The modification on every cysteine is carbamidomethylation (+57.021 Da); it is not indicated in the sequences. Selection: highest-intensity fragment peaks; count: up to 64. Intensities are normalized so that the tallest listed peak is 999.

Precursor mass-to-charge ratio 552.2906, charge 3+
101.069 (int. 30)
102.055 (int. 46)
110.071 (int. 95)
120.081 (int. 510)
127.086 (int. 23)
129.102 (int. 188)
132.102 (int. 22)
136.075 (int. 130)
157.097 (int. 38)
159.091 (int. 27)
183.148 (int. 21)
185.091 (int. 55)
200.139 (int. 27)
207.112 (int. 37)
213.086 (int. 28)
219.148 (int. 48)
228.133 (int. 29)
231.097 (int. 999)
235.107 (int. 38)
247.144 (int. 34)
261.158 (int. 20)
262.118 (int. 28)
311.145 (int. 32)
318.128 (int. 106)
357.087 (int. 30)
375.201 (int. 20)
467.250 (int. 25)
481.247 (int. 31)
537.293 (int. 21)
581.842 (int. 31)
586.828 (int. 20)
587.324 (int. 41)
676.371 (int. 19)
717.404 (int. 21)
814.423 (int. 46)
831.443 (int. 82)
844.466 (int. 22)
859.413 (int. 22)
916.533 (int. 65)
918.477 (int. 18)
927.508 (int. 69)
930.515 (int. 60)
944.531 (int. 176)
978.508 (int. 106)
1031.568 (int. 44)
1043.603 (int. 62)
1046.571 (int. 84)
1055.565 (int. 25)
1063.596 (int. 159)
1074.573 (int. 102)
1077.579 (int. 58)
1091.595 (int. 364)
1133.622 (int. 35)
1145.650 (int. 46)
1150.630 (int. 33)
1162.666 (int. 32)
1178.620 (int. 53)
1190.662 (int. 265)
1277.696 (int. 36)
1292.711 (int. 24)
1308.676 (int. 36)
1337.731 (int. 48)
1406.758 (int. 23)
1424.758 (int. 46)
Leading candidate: RKPSTFNLFVFSPD - very high
Theoretical neutral mass: 1653.8515 Da; Error: -0.9 ppm; Matched intensity: 70%; Cleavages seen: 7 of 13; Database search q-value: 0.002; Protein match: Alpha-L-iduronidase (IDUA, P35475); Residues whose order the peaks leave open: R1-F6, P13-D14
What each peak is: 120.081 F immonium, 157.097 internal PS-28, 185.091 internal PS, 200.139 internal NL-28, 207.112 internal FS-28, 213.086 y2-18, 219.148 internal FV-28, 228.133 internal NL, 231.097 y2, 235.107 internal FS, 247.144 internal FV, 261.158 internal LF, 262.118 internal FN, 318.128 y3, 375.201 internal FNL, 537.293 b9-18^2, 586.828 b10-18^2, 587.324 b10-17^2, 717.404 b6, 814.423 b7-17, 831.443 b7, 916.533 a8, 927.508 b8-17, 944.531 b8, 1063.596 a9, 1074.573 b9-17, 1091.595 b9, 1162.666 a10, 1190.662 b10, 1337.731 b11, 1406.758 b12-18, 1424.758 b12

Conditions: Organism of origin: Homo sapiens. Conditions of this sample: material: jejunum biopsy tissue; extract: peptides, guanidine HCl homogenate, acetonitrile precipitation, HLB solid phase extraction, reduced and alkylated. These are peptides measured without any protease digest. Instrument for these spectra: Q Exactive.